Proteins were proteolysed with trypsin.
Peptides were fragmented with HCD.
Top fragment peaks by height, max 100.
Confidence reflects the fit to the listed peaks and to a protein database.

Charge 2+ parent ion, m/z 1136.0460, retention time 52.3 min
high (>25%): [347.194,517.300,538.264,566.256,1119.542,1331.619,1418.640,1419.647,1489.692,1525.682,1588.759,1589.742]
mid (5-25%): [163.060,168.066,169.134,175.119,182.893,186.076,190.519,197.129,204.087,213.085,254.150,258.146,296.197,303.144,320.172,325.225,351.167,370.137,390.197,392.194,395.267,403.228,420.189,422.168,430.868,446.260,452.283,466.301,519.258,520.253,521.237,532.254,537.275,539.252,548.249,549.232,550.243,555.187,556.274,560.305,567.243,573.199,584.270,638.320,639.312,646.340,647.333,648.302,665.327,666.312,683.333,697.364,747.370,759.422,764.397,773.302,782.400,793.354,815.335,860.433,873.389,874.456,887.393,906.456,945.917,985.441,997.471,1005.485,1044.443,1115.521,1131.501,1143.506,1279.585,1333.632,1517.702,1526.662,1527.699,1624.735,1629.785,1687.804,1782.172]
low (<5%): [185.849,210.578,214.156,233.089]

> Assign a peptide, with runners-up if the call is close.
ESNGPVVVASPDGGMDIEAVAEK
How sure: 99%

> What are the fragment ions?
1331.619 y13, 1489.692 y15, 1588.759 y16, 1419.647 y14 13C, 1418.640 y14, 566.256 b6-H2O, 347.194 y3, 1119.542 y11, 517.300 y5, 573.199 int. PDGGMD, 370.137 b4-H2O, 665.327 b7-H2O, 169.134 int. PV-CO, 646.340 y6, 567.243 b6-NH3, 296.197 int. PVV, 759.422 y7, 666.312 y13²⁺, 1687.804 y17, 584.270 b6, 683.333 b7, 764.397 b8-H2O, 782.400 b8, 446.260 y4, 197.129 int. PV, 874.456 y8, 1005.485 y9, 466.301 int. PVVVA, 254.150 int. GPV, 395.267 int. PVVV, 556.274 a6, 213.085 int. PD, 258.146 y2-H2O

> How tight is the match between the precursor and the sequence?
The calculated m/z is 1136.0441, so the error is +1.7 ppm.